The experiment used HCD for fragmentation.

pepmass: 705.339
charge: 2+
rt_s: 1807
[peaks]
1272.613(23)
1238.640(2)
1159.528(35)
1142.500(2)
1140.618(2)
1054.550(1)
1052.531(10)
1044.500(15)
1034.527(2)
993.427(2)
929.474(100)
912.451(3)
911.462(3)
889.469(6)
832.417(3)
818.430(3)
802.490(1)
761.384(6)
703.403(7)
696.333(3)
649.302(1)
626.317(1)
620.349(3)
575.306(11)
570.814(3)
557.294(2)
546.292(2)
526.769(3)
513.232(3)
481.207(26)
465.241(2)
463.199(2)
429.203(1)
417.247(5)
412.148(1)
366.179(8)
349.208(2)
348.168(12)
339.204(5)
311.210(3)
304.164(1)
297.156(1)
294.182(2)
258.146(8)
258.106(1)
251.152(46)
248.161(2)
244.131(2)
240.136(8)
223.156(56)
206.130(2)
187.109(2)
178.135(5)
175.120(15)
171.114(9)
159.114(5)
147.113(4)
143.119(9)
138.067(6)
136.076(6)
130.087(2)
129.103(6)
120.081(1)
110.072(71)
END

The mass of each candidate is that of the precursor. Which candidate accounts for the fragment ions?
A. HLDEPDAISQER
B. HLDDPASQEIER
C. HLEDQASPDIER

Option: B; peptide: HLDDPASQEIER. b and y ions matched to peaks: 7 for A, 16 for B and 7 for C.

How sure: 99%
Fragment ions: y8 (929.474); immonium H (110.072); a2 (223.156); b2 (251.152); y10 (1159.528); b4 (481.207); y11 (1272.613); y1 (175.120); y9 (1044.500); b3-H2O (348.168); b3 (366.179); y6 (761.384); y3 (417.247); parent-H2O^2 (696.333); y8-H2O (911.462); int PASQE (513.232); y7 (832.417); y8-NH3 (912.451); y8^2 (465.241); y10-NH3 (1142.500); b4-H2O (463.199); b9 (993.427); y4 (546.292); b6 (649.302); int PASQEI (626.317); y2 (304.164)